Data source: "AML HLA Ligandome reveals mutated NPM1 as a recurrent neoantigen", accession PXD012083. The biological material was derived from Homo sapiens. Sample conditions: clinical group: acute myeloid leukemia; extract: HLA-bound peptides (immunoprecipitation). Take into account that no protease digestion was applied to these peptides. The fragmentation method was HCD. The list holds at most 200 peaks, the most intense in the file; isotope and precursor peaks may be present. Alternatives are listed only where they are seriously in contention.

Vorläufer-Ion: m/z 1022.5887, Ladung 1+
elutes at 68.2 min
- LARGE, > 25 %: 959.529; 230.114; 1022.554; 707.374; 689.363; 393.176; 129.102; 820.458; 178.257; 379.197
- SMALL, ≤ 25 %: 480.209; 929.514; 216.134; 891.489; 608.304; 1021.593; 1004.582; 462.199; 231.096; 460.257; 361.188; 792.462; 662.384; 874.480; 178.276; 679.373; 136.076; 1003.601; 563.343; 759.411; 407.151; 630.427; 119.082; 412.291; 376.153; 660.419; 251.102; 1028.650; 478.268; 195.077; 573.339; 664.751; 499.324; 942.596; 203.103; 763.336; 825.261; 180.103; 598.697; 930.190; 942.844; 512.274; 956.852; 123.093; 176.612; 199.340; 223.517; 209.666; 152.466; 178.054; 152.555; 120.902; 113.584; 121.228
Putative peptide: TQYSKVLAL, probability 0.99
Molecular formula: C47H79N11O14
Mass error: +0.6 ppm
Matched intensity: 46%
Bond coverage: 7 of 8
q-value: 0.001
Taxon: Homo sapiens
Neutral mass: 1021.581 Da
Order not fixed by the main ion series: T1-Q2
Explained peaks:
136.076 immonium Y
216.134 internal SK
230.114 b2
251.102 internal YS
361.188 internal YSK-18
379.197 internal YSK
393.176 b3
412.291 internal KVLA
462.199 b4-18
478.268 internal YSKV
480.209 b4
608.304 b5
689.363 b6-18
707.374 b6
792.462 a7
820.458 b7
891.489 b8
1004.582 parent-18